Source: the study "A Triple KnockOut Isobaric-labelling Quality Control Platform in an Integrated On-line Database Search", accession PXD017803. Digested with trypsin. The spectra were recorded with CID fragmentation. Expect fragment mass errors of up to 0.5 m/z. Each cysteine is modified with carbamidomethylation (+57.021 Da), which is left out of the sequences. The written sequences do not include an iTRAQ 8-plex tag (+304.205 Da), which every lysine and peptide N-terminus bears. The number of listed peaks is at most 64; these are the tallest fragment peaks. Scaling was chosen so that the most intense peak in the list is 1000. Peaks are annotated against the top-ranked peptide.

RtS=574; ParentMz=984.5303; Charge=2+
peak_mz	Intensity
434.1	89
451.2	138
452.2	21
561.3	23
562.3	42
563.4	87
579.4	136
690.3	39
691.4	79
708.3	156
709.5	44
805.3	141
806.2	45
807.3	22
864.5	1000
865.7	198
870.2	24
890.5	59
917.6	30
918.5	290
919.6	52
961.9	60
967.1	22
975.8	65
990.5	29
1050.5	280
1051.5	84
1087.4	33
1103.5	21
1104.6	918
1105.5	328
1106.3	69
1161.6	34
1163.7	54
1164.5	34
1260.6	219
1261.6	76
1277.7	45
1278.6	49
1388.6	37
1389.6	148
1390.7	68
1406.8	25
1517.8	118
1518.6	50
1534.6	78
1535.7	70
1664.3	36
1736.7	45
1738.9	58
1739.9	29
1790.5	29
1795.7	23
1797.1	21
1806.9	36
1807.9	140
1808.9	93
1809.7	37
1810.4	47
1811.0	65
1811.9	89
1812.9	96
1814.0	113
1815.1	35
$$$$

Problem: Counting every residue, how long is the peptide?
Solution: Number of residues: 12.

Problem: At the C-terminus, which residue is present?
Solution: K, lysine.

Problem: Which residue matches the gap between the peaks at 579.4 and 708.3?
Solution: Here the gap is 128.9, a match for glutamate (E) with its residue mass of 129.0.

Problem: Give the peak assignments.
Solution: 451.2 y1 +K | 579.4 y2 +Q | 708.3 y3 +E | 864.5 y5 +GV | 1050.5 y7 +AD | 1163.7 y8 +I | 1277.7 y9 +N | 434.1 b1 +E | 563.4 b2 +E | 805.3 b4 +QN | 918.5 b5 +I | 1104.6 b7 +AD | 1161.6 b8 +G | 1260.6 b9 +V | 1389.6 b10 +E | 1517.8 b11 +Q | 561.3 y2-18 | 562.3 y2-17 | 690.3 y3-18 | 1388.6 y10-17 | 1087.4 b7-17 | 890.5 a5 | 452.2 y1 13C | 709.5 y3 13C | 806.2 b4 13C | 919.6 b5 13C | 1051.5 y7 13C | 1105.5 b7 13C | 1164.5 y8 13C | 1261.6 b9 13C | 1390.7 b10 13C | 1518.6 b11 13C

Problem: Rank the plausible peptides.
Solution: EEQNIADGVEQK
Estimated confidence: 0.99
Other contenders: nothing close

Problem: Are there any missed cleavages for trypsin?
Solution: No site was missed.

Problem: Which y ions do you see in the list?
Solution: y1, y2, y3, y5, y7, y8 and y9.